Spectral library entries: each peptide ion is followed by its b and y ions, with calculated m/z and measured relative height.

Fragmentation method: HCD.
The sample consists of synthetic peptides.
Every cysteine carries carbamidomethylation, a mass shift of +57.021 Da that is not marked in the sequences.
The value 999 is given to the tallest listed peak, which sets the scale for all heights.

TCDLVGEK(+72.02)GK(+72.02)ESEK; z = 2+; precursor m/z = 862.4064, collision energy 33
(1135.548, 999) = y9
(1234.616, 348) = y10
(749.368, 275) = y6
(949.484, 210) = y7
(1462.727, 131) = y12
(492.230, 119) = y4
(363.187, 115) = y3
(1347.700, 82) = y11
(1078.526, 67) = y8
(147.113, 61) = y1
(646.286, 43) = b6
(276.155, 42) = y2
(692.346, 41) = y5

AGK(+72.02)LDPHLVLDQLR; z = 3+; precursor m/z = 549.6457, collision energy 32
(545.822, 999) = y9++
(329.182, 618) = b3
(531.289, 515) = y4
(497.296, 447) = y8++
(856.525, 446) = y7
(743.441, 350) = y6
(644.373, 287) = y5
(502.282, 268) = b9++
(175.119, 261) = y1
(416.262, 257) = y3
(659.878, 176) = y11++
(396.206, 175) = b7++
(557.293, 160) = b5
(788.446, 151) = y13++
(129.066, 96) = b2
(603.336, 79) = y10++
(288.203, 77) = y2
(452.748, 69) = b8++
(1090.637, 60) = y9
(993.584, 52) = y8
(442.266, 37) = b4
(759.936, 35) = y12++
(616.338, 34) = b11++
(791.405, 30) = b7
(266.148, 25) = y4++

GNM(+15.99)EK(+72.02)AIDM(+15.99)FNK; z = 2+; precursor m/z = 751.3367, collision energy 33
(854.408, 999) = y7
(670.286, 728) = y5
(783.371, 493) = y6
(1054.524, 430) = y8
(261.156, 398) = y2
(319.107, 362) = b3
(408.224, 284) = y3
(555.260, 272) = y4
(1183.566, 270) = y9
(172.072, 256) = b2
(147.113, 255) = y1
(448.150, 135) = b4
(719.303, 66) = b6
(648.266, 61) = b5
(527.766, 40) = y8++
(392.189, 30) = y6++
(665.805, 25) = y10++

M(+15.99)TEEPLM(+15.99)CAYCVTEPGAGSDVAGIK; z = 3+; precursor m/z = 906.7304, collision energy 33
(971.516, 999) = y11
(486.261, 207) = y11++
(746.404, 142) = y8
(1201.606, 136) = y13
(874.463, 123) = y10
(507.176, 109) = b4
(487.324, 97) = y5
(717.312, 94) = b6
(249.090, 92) = b2
(147.113, 89) = y1
(817.441, 87) = y9
(388.255, 81) = y4
(378.133, 61) = b3
(317.218, 52) = y3
(1100.558, 51) = y12
(864.348, 48) = b7
(689.383, 34) = y7

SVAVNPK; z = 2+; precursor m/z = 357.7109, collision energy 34
(358.208, 999) = y3
(147.113, 706) = y1
(244.166, 375) = y2
(357.213, 340) = b4
(258.145, 338) = b3
(187.108, 251) = b2

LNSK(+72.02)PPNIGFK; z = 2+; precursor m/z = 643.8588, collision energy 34
(772.435, 999) = y7
(228.134, 141) = b2
(675.382, 114) = y6
(1059.583, 79) = y9
(147.113, 74) = y1
(315.166, 68) = b3
(386.721, 40) = y7++
(351.203, 40) = y3
(497.272, 28) = b9++
(578.330, 27) = y5
(464.287, 25) = y4
(486.779, 20) = y8++
(294.181, 11) = y2
(515.282, 8) = b4
(1173.626, 7) = y10
(412.219, 5) = b7++

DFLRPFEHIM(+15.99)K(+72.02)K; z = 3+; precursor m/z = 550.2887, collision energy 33
(905.452, 999) = b7
(147.113, 447) = y1
(521.759, 422) = b8++
(494.264, 387) = y3
(263.103, 319) = b2
(347.229, 302) = y2
(532.288, 296) = b4
(607.348, 279) = y4
(1042.510, 256) = b8
(693.882, 239) = y10++
(873.450, 216) = y6
(372.707, 202) = y5++
(776.409, 194) = b6
(637.340, 163) = y9++
(559.289, 126) = y8++
(767.416, 92) = y11++
(651.819, 87) = b10++
(437.229, 87) = y6++

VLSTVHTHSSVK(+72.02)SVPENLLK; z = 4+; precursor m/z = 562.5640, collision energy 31
(713.419, 999) = y6
(357.213, 342) = y6++
(213.160, 195) = b2
(147.113, 174) = y1
(583.316, 166) = y15+++
(718.381, 138) = b13++
(487.324, 106) = y4
(674.865, 76) = b12++
(899.520, 72) = y8
(616.366, 65) = y5
(512.279, 61) = b14+++
(574.807, 49) = b11++
(458.261, 48) = y12+++
(1148.606, 45) = b11
(1049.537, 40) = b10
(300.192, 40) = b3
(260.197, 40) = y2
(525.272, 40) = b10++
(406.747, 39) = y7++
(812.488, 39) = y7
(244.166, 38) = y4++
(481.756, 30) = b9++
(373.281, 26) = y3
(503.947, 21) = y13+++
(450.245, 20) = b12+++
(875.473, 18) = b8
(962.505, 16) = b9
(874.471, 15) = y15++
(599.856, 14) = y10++
(738.414, 13) = b7
(755.417, 13) = y13++
(401.239, 9) = b4
(974.529, 9) = y17++
(187.144, 8) = y3++
(1099.636, 8) = y9
(924.005, 7) = y16++
(1285.736, 4) = y11
(637.367, 2) = b6
(679.032, 2) = y18+++

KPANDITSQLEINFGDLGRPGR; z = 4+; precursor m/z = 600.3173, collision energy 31
(601.325, 999) = y11++
(665.847, 232) = y12++
(722.389, 183) = y13++
(175.119, 150) = y1
(544.783, 118) = y10++
(414.228, 87) = y8++
(526.262, 76) = b5
(487.762, 66) = y9++
(328.204, 61) = y6++
(955.484, 60) = b9
(639.346, 41) = b6
(655.400, 35) = y6
(740.394, 27) = b7
(478.246, 23) = b9++
(320.177, 20) = b6++
(829.934, 19) = y15++
(411.235, 19) = b4
(232.140, 18) = y2
(974.517, 17) = y9
(786.407, 16) = b14++
(786.418, 16) = y14++
(1197.611, 15) = b11
(226.155, 12) = b2
(827.426, 12) = b8
(165.100, 11) = y3++
(1051.535, 11) = y19++
(701.359, 10) = y19+++
(957.484, 7) = b18++
(534.788, 7) = b10++
(542.316, 6) = y5
(827.448, 5) = y8
(263.635, 4) = b5++
(587.308, 4) = y16+++
(370.701, 4) = b7++
(770.427, 3) = y7
(206.121, 2) = b4++

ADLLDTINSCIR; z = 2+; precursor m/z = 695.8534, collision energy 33
(649.309, 999) = y5
(762.393, 731) = y6
(175.119, 407) = y1
(535.266, 290) = y4
(300.155, 189) = b3
(288.203, 74) = y2
(448.234, 70) = y3
(413.239, 57) = b4
(856.441, 39) = b8
(187.071, 37) = b2
(1091.551, 36) = y9

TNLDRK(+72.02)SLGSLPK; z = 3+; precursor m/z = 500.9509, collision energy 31
(500.775, 999) = b8++
(147.113, 55) = y1
(614.387, 38) = y6
(444.209, 25) = b4
(244.166, 15) = y2
(307.697, 12) = y6++
(901.535, 7) = y8
(629.344, 6) = b11++
(216.098, 6) = b2
(529.285, 6) = b9++
(329.182, 6) = b3
(600.310, 5) = b5
(251.155, 3) = y5++
(800.426, 1) = b6

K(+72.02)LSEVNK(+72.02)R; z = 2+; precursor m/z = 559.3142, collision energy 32
(804.421, 999) = y6
(175.119, 187) = y1
(588.346, 171) = y4
(314.207, 168) = b2
(917.505, 123) = y7
(489.278, 118) = y3
(401.239, 88) = b3
(717.389, 61) = y5
(375.235, 35) = y2
(459.256, 11) = y7++
(402.714, 7) = y6++

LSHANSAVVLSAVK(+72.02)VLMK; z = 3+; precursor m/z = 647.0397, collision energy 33
(780.400, 999) = b8
(947.559, 660) = y8
(879.468, 535) = b9
(681.331, 438) = b7
(789.490, 405) = y6
(690.422, 324) = y5
(860.527, 277) = y7
(278.153, 227) = y2
(1060.643, 227) = y9
(391.237, 212) = y3
(490.306, 199) = y4
(147.113, 168) = y1
(201.123, 90) = b2
(440.238, 73) = b9++
(390.704, 65) = b8++
(1159.712, 63) = y10
(523.262, 60) = b5
(341.169, 57) = b7++
(338.182, 57) = b3
(610.294, 53) = b6
(409.219, 51) = b4
(992.552, 50) = b10
(1249.690, 48) = b13
(395.249, 37) = y6++
(430.767, 32) = y7++
(1150.621, 30) = b12
(1079.584, 24) = b11
(801.468, 17) = y15++
(496.780, 15) = b10++